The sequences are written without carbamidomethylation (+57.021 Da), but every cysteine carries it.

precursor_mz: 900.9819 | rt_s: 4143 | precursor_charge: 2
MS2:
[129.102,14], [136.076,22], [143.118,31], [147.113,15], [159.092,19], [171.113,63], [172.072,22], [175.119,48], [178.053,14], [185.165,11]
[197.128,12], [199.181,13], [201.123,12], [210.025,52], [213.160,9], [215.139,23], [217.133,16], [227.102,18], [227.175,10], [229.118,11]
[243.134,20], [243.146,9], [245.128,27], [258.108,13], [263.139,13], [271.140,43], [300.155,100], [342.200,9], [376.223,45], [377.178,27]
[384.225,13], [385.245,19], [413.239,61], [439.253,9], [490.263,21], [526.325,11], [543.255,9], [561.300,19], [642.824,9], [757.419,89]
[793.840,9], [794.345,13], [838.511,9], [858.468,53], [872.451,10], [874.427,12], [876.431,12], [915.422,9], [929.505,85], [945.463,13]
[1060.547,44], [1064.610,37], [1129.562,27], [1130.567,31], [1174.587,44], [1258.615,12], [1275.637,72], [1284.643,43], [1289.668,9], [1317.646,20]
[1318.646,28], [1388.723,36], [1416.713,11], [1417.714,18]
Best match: AVEILTNMATPVALSDR
How sure: 0.99
Alternative assignments: -
Monoisotopic mass: 1799.9451 Da
Error: +2.3 ppm
Explained intensity: 58%
Cleavages seen: 13 of 16
Protein's organism: Porites lobata
Residues the ladder does not order: A1-V2, P11-V12, S15-D16
What each peak is: 300.155 [b3]; 757.419 [y7]; 929.505 [y9]; 1275.637 [y12]; 171.113 [b2]; 413.239 [b4]; 858.468 [y8]; 175.119 [y1]; 1174.587 [y11]; 1060.547 [y10]; 1388.723 [y13]; 143.118 [a2]; 377.178 [y3]; 215.139 [int LT]; 490.263 [y4]; 243.134 [int EI]; 385.245 [a4]; 561.300 [y5]; 199.181 [int IL-CO]; 1258.615 [y12-NH3]; 197.128 [int PV]; 201.123 [int LS]; 229.118 [int VE]; 526.325 [b5]; 227.175 [int IL]; 872.451 [b8]; 342.200 [int VEI]

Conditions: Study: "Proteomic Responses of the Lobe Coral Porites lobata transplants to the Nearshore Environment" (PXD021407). The sample is from Porites lobata. The sample: material: coral fragment; extract: host S9 post-mitochondrial protein fraction, tryptic digest. The protein sample was treated with trypsin for digestion. Note that the data were acquired on Q Exactive with HCD fragmentation.